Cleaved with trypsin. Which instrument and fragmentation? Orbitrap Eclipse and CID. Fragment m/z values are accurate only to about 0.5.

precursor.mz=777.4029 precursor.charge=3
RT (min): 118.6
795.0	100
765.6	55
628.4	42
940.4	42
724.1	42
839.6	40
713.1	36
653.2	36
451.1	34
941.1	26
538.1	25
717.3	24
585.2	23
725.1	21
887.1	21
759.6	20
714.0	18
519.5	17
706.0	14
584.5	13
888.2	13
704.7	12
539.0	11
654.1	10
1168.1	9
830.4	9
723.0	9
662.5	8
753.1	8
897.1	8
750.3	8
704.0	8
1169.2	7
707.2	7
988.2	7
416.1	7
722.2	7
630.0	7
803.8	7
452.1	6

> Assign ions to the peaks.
{"y1": 451.1, "y2": 538.1, "y3": 653.2, "y4": 724.1, "y5": 887.1, "y6": 988.2, "b4": 753.1, "b9": 1168.1, "b9++": 585.2, "b10++": 628.4, "b12++": 722.2, "b13++": 803.8, "b14++": 839.6, "b15++": 897.1, "b16++": 940.4, "y4-H2O": 706.0, "b11-H2O++": 662.5, "b12-H2O++": 713.1, "b13-H2O++": 795.0, "b14-H2O++": 830.4, "y1 isotope": 452.1, "y2 isotope": 539.0, "y3 isotope": 654.1, "y4 isotope": 725.1, "y5 isotope": 888.2, "b9 isotope": 1169.2}

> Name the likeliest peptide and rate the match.
#1 (tmtpro)-DGYLSASGLSSTYADSK(tmtpro), 99%

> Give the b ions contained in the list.
b4, b9, b10, b12, b13, b14, b15 and b16.

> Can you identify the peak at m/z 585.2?
Ion b9++ is the peak at m/z 585.2: the first 9 residues (DGYLSASGL), charge 2+.

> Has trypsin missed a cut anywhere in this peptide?
There are none.

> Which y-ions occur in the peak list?
y1, y2, y3, y4, y5 and y6.